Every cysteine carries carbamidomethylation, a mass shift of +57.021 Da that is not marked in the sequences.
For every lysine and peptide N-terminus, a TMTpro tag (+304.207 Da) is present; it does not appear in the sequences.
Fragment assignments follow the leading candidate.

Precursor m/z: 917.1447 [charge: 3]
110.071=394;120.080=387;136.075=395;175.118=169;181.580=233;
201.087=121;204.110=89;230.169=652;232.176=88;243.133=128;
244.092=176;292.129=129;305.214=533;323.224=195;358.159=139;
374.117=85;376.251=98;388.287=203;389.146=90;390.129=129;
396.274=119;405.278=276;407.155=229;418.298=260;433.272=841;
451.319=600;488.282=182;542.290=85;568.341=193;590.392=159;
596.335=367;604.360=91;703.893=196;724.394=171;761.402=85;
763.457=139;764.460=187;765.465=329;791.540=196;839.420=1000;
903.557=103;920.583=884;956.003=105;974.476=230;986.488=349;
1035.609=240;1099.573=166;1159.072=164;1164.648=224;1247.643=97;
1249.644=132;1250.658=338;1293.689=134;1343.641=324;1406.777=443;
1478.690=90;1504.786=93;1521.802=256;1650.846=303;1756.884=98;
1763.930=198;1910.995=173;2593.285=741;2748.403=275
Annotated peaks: {"imm. F": 120.080, "imm. Y": 136.075, "EA internal": 201.087, "LE internal": 243.133, "QD internal": 244.092, "YQ internal": 292.129, "intact tag": 305.214, "LED internal": 358.159, "EED internal": 374.117, "y4++": 396.274, "a1+": 405.278, "YQD internal": 407.155, "b1+": 433.272, "y1+": 451.319, "a2+": 568.341, "y2-NH3+": 590.392, "b2+": 596.335, "y9++": 703.893, "b3+": 724.394, "y10++": 761.402, "y4+": 791.540, "b4+": 839.420, "y5-NH3+": 903.557, "y5+": 920.583, "y13++": 956.003, "b5+": 986.488, "y6+": 1035.609, "b6+": 1099.573, "y16++": 1159.072, "y7+": 1164.648, "y8+": 1293.689, "b8+": 1343.641, "y9+": 1406.777, "y10-NH3+": 1504.786, "y10+": 1521.802, "y11+": 1650.846, "y12+": 1763.930, "y13+": 1910.995}
Proposed peptide: QYQDFLEDLEEDEAIRK, probability 0.99
Modifications: only the fixed ones | Monoisotopic mass: 2748.4103 Da | Matched intensity: 66% | Backbone bonds with an ion: 14 of 16 | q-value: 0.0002 | Source protein: 60S ribosomal export protein NMD3 (Nmd3, Q99L48) | Measured neutral mass: 2748.412 Da | Order taken from the database: A14-R16

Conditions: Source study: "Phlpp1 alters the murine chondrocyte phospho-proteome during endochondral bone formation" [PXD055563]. The biological material was derived from Mus musculus. Sample details: material: chondrocytes; extract: total protein (unenriched); fraction: 03. Digestion enzyme: trypsin. These spectra were measured on Orbitrap Fusion Lumos.